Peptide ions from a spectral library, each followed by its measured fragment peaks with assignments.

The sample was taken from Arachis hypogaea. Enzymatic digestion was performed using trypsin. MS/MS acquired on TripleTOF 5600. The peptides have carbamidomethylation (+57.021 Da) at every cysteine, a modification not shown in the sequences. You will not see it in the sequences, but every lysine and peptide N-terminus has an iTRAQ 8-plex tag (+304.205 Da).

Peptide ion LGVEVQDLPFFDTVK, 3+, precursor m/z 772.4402
1045.593(100.0) [b7] | 418.295(74.4) [b1]
451.321(70.7) [y1] | 703.407(60.9)
703.438(49.4) [b4] | 574.390(47.6) [b3]
259.096(45.0) | 1158.651(42.7) [b8]
201.183(38.8) | 475.326(38.4) [b2]
217.134(38.4) | 1045.546(36.3)
219.195(32.0) | 802.501(29.8) [b5]
245.128(28.0) | 703.456(25.6)
475.302(24.0) | 145.102(21.6)
651.419(16.8) | 766.464(16.4) [y4]
651.443(16.3) [y3] | 546.388(15.1) [a3]
244.090(14.7) | 574.359(13.9)
507.214(13.8) | 1157.664(13.4)
766.441(13.4) [parent-H2O+++] | 1045.648(13.2)
255.089(13.0) | 451.302(12.9)
305.205(12.6) | 531.389(12.5)
550.397(12.5) [y2] | 914.535(12.2)
1158.724(11.6) | 143.102(11.6)
221.195(11.2) | 802.468(11.2)
201.123(11.2) | 531.367(11.2)
1157.655(10.8) [y7] | 550.373(10.7)
267.151(10.4) | 141.103(9.9)
203.184(9.9) | 227.069(9.0)
699.462(8.9) | 999.516(8.6)
999.558(8.5) | 163.108(8.2)
205.191(8.2) | 244.102(8.2)
675.433(7.7) | 651.462(7.7)
147.109(7.6) | 257.093(7.4)
802.531(7.3) | 183.115(7.3)
305.220(7.3) | 913.548(7.3)
590.250(7.3) | 748.455(7.3) [y4-H2O]
1157.627(6.9) | 392.192(6.9)
490.278(6.9) | 1060.611(6.8) [y6]
812.561(6.8) | 346.152(6.5)
390.302(6.4) [a1] | 339.173(6.4)
1060.569(6.1) | 452.341(6.1)
766.493(6.0) | 343.158(6.0)
364.203(5.7) | 340.161(5.7)
304.220(5.6) | 417.300(5.6)
523.301(5.6) | 913.521(5.6) [y5]
610.290(5.5) | 930.581(5.2)
485.229(5.1) | 316.111(5.1)
1027.579(5.1) [b7-H2O] | 472.206(5.1) [int. EVQD]
1069.620(4.9) | 624.345(4.8)
404.284(4.7) | 450.316(4.7)
344.168(4.7) | 774.511(4.7) [a5]
883.530(4.7) | 316.165(4.6)
423.191(4.5) | 794.415(4.5)
326.134(4.4) | 361.194(4.4)
454.189(4.4) | 1047.650(4.3)
Reliability: near certain